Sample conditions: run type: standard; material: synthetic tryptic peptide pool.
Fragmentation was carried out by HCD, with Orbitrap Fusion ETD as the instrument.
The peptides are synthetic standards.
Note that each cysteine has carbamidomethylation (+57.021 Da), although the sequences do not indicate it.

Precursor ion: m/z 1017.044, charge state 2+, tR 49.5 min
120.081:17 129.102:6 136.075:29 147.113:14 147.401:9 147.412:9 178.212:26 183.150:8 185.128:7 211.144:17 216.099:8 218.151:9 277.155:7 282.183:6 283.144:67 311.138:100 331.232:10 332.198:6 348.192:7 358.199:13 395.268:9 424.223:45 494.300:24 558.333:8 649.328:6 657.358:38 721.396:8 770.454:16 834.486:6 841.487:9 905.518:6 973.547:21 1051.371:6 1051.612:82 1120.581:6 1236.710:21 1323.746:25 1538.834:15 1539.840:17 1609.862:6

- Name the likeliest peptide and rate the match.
  FYLASQSGQPLAIYYLAK, 0.99

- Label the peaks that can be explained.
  {"147.113": "y1+", "218.151": "y2+", "331.232": "y3+", "494.300": "y4+", "657.358": "y5+", "770.454": "y6+", "841.487": "y7+", "1051.612": "y9+", "1236.710": "y11+", "1323.746": "y12+", "1538.834": "y14+", "1609.862": "y15+", "311.138": "b2+", "424.223": "b3+", "1539.840": "b14+", "129.102": "y1-H2O+", "283.144": "a2+", "183.150": "internal PL-CO", "185.128": "internal LA", "211.144": "internal PL", "216.099": "internal SQ", "277.155": "internal YL", "282.183": "internal PLA", "348.192": "internal YLA", "395.268": "internal PLAI", "558.333": "internal PLAIY", "721.396": "internal PLAIYY", "120.081": "immonium F", "136.075": "immonium Y"}